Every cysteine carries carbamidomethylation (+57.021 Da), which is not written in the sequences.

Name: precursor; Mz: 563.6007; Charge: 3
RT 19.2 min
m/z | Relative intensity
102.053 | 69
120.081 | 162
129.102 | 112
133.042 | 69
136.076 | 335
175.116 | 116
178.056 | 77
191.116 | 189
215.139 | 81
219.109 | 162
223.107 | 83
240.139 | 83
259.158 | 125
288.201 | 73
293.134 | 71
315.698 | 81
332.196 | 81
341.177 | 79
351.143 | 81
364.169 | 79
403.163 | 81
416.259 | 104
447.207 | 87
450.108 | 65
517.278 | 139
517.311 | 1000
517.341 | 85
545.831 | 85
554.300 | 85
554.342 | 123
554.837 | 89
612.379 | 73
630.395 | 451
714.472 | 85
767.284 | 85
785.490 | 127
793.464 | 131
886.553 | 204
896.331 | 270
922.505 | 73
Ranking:
1) AFLDCCEYITQLR	confident, 99%
Modifications: only the fixed ones; Molecular formula: C73H113N19O23S2; Theoretical neutral mass: 1687.7698 Da; Explained intensity: 66%; Backbone bonds with an ion: 9 of 12; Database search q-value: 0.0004; Residues the ladder does not order: A1-F2, D4-C6
Peaks accounted for: y1 175.12 | y2 288.20 | y3 416.26 | y4 517.31 | y4(2+) 259.16 | y5 630.40 | y5(2+) 315.70 | y6 793.46 | y7 922.51 | b2 219.11 | b3 332.20 | b6 767.28 | b7 896.33 | y5-H2O 612.38 | a2 191.12 | internal IT 215.14 | internal CCE 450.11 | immonium F 120.08 | immonium C(cam) 133.04 | immonium Y 136.08

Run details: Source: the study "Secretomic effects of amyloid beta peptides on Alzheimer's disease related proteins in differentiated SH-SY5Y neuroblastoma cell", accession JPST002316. The sample was prepared from Homo sapiens. Conditions of this sample: strain: SH-SY5Y; material: culture medium (secretome); differentiation: retinoic acid and BDNF; dose: 100 µg/mL; medium: DMEM with 10% FBS; method: nanoLC ZenoTOF 7600 DDA. Proteolysis: trypsin. Method used for fragmentation: HCD.